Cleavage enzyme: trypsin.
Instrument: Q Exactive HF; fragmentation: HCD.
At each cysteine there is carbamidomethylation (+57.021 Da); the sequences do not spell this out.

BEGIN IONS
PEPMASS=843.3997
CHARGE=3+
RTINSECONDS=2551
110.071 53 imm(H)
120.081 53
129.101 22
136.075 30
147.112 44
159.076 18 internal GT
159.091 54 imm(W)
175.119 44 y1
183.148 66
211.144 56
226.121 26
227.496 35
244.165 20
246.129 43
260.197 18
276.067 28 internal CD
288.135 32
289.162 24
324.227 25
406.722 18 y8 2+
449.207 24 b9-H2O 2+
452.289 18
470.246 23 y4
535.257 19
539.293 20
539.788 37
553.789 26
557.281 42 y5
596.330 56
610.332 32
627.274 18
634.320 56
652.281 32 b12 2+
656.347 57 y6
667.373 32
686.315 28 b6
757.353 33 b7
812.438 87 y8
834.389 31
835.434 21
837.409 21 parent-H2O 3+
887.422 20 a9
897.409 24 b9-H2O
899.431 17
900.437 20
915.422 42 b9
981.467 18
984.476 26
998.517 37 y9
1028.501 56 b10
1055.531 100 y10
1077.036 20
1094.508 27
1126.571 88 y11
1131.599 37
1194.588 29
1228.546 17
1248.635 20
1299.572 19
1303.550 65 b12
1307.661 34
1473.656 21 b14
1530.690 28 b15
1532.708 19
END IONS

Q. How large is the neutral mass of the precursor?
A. By the relation M = (m/z − 1.00728) × 3, M is 2527.177 Da.

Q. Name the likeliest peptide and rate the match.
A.
#1 EDRDVAAGTLCDVAGWGVVSHTGR, probability 99%

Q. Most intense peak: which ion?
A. At m/z 1055.531: y10, corresponding to the last 10 residues (GWGVVSHTGR), charge 1+.

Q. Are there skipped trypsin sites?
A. missed=1; after R3.